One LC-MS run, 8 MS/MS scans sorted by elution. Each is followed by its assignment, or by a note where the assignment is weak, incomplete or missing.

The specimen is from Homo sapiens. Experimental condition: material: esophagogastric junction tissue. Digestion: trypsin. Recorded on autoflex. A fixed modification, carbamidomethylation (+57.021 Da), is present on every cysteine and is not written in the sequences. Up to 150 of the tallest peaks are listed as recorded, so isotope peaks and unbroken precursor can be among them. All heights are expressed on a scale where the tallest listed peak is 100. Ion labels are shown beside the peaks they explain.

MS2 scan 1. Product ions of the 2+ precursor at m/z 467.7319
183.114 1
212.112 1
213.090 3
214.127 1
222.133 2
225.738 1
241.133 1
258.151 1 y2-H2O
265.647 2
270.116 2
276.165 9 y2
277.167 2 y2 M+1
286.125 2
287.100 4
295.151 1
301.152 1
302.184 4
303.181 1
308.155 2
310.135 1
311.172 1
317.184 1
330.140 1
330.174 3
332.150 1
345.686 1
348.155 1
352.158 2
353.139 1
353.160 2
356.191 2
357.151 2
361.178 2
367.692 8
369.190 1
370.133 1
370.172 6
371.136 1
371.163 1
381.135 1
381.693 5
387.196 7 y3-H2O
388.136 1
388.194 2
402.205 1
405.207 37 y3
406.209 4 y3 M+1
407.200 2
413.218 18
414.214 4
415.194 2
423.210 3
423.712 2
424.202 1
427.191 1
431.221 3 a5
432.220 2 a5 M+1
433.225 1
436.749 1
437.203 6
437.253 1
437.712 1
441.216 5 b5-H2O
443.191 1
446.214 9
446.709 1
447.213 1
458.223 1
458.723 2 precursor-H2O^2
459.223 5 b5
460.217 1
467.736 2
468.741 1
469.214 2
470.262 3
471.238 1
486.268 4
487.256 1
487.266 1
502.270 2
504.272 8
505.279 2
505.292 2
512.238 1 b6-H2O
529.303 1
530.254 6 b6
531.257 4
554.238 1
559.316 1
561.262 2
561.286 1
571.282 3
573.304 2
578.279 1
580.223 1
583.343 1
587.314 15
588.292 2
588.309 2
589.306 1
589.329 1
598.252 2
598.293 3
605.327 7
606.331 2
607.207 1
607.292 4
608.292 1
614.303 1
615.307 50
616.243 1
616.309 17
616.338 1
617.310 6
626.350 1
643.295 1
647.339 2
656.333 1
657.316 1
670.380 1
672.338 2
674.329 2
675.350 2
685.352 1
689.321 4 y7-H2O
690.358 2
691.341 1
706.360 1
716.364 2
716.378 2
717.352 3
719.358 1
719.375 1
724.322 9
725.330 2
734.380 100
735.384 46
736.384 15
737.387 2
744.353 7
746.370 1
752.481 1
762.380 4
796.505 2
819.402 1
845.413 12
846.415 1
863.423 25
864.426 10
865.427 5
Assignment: NLSSGAETR
Conf.: very weak

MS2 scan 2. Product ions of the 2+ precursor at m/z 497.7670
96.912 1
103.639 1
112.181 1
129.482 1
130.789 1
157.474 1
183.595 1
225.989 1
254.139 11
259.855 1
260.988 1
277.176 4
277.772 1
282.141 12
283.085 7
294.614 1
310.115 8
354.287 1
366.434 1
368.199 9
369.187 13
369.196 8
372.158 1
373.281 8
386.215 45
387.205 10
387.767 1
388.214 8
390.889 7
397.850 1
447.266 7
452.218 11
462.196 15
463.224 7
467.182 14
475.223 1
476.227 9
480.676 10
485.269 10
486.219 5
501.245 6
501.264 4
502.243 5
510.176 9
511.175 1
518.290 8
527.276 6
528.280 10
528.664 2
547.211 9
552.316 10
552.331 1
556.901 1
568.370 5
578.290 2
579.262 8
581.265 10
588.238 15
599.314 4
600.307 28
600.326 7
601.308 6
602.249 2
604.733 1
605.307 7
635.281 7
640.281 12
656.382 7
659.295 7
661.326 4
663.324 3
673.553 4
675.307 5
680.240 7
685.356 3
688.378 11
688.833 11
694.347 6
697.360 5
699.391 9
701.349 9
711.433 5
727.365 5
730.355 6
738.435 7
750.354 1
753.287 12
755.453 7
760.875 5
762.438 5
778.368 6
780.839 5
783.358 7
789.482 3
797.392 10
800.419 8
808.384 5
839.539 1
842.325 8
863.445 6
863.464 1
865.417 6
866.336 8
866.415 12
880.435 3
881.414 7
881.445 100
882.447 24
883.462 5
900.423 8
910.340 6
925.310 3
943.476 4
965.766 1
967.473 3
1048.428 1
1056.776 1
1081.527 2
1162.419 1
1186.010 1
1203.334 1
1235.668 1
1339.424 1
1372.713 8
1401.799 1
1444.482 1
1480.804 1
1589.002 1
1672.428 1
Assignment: not identified

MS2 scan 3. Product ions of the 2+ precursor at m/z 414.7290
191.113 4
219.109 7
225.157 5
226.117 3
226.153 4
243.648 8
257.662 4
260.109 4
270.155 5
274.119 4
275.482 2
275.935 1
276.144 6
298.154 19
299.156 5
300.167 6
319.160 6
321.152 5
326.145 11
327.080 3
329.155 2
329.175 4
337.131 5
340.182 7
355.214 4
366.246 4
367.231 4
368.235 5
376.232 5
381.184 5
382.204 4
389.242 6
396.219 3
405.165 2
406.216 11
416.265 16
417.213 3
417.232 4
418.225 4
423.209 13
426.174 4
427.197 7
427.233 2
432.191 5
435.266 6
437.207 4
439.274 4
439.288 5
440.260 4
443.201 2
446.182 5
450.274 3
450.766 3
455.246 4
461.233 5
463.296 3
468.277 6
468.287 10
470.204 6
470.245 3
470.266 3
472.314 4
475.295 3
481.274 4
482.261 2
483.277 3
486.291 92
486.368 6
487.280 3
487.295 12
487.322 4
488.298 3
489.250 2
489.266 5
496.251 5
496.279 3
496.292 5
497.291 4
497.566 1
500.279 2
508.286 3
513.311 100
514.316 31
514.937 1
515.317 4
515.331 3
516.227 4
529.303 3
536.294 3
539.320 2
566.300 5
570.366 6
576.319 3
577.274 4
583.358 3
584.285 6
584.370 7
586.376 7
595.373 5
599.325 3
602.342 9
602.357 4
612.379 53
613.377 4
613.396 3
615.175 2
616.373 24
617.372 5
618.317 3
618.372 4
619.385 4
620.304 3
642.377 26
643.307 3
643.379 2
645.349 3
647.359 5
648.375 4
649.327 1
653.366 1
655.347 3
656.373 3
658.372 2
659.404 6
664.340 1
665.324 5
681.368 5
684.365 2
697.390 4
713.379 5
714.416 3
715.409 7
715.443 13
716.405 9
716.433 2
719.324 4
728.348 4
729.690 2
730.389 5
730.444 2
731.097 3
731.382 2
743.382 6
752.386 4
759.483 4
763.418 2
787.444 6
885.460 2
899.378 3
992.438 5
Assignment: no confident match

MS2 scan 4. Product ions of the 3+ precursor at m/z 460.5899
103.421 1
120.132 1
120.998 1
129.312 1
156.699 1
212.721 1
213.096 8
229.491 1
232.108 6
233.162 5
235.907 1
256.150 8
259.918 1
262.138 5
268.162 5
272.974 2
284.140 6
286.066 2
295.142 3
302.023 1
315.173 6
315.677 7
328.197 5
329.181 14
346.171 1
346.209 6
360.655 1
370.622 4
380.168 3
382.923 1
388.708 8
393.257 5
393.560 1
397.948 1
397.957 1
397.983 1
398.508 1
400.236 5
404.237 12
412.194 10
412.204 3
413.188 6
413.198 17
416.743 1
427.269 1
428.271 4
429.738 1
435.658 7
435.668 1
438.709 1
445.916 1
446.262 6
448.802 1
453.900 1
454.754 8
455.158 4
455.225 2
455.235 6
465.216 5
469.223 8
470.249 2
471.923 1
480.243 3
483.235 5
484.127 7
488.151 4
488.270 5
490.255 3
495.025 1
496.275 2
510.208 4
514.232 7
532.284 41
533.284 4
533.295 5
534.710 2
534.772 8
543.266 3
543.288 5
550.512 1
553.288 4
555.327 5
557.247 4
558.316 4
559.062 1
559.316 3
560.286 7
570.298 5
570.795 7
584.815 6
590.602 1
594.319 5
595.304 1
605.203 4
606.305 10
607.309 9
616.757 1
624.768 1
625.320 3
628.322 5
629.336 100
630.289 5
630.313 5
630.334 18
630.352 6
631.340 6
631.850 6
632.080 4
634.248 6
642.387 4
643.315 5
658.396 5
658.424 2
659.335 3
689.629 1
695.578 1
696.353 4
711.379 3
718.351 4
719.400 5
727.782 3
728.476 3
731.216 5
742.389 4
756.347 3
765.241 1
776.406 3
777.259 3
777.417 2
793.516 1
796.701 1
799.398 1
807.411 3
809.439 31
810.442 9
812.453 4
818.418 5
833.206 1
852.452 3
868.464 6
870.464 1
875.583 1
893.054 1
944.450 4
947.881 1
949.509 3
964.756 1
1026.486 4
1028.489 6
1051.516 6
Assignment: unknown

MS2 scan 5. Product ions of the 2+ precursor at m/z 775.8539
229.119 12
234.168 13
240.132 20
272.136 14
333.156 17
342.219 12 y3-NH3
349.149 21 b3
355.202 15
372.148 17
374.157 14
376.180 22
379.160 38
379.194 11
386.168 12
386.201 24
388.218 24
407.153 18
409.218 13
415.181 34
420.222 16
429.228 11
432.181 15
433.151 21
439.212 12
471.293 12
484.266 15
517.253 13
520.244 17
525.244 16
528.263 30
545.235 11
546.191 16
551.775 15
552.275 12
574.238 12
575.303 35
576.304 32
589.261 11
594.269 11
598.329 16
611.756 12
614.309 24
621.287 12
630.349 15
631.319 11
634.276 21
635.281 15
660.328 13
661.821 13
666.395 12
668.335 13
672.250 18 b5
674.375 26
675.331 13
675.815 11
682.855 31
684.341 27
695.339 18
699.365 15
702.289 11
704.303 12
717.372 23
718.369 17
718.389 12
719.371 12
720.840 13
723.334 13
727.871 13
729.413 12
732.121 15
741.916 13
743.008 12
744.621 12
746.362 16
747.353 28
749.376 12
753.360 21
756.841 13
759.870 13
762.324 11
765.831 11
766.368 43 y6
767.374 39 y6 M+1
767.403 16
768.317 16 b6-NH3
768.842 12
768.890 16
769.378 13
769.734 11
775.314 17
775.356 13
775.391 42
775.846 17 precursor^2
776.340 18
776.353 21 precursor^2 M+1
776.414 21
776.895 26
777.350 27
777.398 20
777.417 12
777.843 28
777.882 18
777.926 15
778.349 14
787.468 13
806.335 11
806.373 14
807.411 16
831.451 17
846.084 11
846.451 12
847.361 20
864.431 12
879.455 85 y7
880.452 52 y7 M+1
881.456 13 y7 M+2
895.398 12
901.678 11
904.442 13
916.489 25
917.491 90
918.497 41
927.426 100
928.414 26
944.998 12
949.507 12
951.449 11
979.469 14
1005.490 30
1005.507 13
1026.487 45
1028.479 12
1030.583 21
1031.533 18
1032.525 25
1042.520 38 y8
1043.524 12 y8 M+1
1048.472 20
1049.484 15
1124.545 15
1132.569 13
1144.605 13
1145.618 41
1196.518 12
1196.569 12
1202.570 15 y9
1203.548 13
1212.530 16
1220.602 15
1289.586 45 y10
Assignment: FNSCYLDEYIAR
Conf.: moderate
Probably mixed in: DAGYGGLSLSIEGPSK (2+), giving y4 388.218, b4 407.153, y6 630.349, y7 717.372, y9 917.491, y10 1030.583

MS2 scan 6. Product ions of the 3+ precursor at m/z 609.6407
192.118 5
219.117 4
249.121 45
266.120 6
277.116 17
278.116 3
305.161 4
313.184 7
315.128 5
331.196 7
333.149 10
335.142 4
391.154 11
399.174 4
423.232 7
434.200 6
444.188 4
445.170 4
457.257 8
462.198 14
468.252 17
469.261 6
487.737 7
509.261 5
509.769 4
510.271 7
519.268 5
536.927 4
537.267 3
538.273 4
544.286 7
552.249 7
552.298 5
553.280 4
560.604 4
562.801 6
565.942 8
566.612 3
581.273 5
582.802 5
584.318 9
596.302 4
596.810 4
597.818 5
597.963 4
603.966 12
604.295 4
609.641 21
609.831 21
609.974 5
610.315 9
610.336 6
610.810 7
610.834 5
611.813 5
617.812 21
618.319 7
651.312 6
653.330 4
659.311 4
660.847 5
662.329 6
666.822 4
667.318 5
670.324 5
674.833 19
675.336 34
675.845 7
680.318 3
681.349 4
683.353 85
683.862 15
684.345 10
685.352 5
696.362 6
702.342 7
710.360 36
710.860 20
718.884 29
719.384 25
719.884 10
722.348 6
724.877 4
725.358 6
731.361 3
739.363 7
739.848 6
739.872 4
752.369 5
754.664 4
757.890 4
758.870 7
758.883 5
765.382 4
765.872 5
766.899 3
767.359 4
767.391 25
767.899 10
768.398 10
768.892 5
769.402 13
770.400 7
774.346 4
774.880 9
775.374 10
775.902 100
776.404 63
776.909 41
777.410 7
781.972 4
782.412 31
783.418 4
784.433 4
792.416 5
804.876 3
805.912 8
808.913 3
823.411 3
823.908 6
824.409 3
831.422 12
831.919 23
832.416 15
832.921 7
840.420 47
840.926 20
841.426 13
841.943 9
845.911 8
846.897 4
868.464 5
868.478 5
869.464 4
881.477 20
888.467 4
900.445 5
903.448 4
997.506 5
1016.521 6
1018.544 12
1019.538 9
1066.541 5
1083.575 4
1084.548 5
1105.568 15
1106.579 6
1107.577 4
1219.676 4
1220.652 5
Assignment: no peptide assigned

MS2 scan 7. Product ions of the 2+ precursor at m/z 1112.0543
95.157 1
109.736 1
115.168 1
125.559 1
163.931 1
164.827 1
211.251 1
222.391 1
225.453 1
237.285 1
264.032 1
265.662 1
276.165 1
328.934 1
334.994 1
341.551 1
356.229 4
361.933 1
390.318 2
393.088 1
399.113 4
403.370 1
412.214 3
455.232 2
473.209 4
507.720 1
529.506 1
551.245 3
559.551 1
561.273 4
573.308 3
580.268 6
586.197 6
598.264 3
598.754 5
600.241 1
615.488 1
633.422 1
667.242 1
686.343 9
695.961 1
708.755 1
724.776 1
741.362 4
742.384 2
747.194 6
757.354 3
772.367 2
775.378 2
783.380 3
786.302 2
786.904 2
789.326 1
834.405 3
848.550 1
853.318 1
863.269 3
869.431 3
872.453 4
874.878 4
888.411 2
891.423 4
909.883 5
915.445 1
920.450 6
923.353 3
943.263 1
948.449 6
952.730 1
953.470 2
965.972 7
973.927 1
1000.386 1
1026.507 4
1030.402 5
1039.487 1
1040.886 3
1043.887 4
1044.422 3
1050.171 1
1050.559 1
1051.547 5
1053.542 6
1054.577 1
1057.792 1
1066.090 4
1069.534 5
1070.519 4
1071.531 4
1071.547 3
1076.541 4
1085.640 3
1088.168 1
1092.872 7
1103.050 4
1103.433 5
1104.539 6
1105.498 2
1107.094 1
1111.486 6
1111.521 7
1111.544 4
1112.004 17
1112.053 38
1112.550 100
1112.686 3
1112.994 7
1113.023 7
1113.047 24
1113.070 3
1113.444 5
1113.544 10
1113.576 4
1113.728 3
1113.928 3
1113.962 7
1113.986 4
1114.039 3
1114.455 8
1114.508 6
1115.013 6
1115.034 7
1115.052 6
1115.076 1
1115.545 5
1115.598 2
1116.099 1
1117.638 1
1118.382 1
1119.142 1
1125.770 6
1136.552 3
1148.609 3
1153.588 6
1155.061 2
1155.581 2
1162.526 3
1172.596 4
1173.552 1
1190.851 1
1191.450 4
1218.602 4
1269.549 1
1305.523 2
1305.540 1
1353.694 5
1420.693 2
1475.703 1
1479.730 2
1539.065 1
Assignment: unidentified

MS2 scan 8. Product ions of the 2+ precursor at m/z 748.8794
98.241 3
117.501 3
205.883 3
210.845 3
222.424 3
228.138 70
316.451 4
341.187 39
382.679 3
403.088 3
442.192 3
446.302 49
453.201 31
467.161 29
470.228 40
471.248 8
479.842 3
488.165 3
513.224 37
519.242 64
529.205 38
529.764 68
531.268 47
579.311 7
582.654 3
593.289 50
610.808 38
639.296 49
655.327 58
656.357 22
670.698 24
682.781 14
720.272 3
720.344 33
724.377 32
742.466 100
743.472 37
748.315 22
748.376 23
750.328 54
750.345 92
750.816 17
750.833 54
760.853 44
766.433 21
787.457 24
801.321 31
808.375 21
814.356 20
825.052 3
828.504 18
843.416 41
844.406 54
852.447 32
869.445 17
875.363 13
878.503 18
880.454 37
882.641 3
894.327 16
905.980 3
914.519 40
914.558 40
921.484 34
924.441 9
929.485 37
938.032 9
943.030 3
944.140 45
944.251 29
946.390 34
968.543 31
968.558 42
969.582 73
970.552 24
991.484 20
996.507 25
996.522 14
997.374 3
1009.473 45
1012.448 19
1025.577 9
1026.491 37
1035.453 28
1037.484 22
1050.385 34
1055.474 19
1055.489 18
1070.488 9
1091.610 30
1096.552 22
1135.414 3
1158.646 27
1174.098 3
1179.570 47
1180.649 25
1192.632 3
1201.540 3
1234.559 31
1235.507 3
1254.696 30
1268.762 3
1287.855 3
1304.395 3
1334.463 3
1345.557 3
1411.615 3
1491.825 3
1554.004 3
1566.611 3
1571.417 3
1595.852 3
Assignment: unassigned